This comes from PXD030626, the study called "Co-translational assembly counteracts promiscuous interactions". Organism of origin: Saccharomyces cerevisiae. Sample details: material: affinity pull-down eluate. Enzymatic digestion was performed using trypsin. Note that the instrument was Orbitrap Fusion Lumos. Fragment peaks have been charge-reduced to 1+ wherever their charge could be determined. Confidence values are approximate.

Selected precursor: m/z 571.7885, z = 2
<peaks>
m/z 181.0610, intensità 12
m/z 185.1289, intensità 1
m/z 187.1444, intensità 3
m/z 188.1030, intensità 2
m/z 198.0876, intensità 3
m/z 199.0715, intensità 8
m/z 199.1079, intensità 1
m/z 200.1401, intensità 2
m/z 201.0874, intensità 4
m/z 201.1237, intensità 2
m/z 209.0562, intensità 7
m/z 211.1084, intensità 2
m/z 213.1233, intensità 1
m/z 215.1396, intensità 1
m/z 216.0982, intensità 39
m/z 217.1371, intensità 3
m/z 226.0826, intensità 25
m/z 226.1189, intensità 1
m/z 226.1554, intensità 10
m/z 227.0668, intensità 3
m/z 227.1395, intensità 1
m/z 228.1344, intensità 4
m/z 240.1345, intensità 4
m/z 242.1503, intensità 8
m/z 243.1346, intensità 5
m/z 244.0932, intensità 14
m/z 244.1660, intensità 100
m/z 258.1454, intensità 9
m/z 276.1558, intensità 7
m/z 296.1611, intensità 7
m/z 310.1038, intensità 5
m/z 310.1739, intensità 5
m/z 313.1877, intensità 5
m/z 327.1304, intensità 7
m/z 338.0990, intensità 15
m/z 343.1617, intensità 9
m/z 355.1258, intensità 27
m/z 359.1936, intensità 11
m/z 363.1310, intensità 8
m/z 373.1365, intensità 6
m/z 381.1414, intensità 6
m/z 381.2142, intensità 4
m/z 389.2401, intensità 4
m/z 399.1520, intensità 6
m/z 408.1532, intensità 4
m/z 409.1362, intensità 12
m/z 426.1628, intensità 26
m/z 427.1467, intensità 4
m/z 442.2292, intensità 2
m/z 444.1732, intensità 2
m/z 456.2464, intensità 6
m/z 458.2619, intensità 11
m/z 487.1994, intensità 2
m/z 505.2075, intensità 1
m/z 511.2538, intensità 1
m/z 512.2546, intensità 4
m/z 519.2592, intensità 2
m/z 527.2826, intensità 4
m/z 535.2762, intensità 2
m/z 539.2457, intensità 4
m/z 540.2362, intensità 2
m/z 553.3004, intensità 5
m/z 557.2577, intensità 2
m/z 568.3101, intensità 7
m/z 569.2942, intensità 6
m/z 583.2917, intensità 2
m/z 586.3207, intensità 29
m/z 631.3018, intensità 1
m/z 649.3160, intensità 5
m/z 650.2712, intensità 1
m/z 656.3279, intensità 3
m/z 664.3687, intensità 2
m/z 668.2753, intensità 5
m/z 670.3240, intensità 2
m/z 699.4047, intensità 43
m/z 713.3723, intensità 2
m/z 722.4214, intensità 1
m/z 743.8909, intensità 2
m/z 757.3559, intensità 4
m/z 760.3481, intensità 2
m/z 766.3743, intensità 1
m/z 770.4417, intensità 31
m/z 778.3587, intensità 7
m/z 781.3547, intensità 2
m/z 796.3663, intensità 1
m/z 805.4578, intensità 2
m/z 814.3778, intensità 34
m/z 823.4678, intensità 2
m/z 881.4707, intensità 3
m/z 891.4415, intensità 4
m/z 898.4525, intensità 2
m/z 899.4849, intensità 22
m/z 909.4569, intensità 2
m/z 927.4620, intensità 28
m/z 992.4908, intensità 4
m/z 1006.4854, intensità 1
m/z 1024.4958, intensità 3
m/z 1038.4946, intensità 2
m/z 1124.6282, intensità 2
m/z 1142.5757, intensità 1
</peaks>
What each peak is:
244.1660 → y2 +PK
359.1936 → y3 +D
458.2619 → y4 +V
586.3207 → y5 +Q
699.4047 → y6 +L
770.4417 → y7 +A
899.4849 → y8 +E
244.0932 → b2 +EN
373.1365 → b3 +E
444.1732 → b4 +A
557.2577 → b5 +L
226.1554 → y2-H2O
227.1395 → y2-NH3
568.3101 → y5-H2O
569.2942 → y5-NH3
881.4707 → y8-H2O
226.0826 → b2-H2O
227.0668 → b2-NH3
355.1258 → b3-H2O
426.1628 → b4-H2O
427.1467 → b4-NH3
539.2457 → b5-H2O
540.2362 → b5-NH3
766.3743 → b7-H2O
216.0982 → a2
1142.5757 → p
185.1289 → internal AL
200.1401 → internal QV-CO
201.0874 → internal EA
228.1344 → internal QV
242.1503 → internal LQ
313.1877 → internal ALQ
343.1617 → internal QVD
442.2292 → internal EALQ
456.2464 → internal LQVD
Possible sequences:
* ENEALQVDPK (0.99)
Mods: none | Explained intensity: 60% | Cleavages seen: 7 of 9 | Taxon: Saccharomyces cerevisiae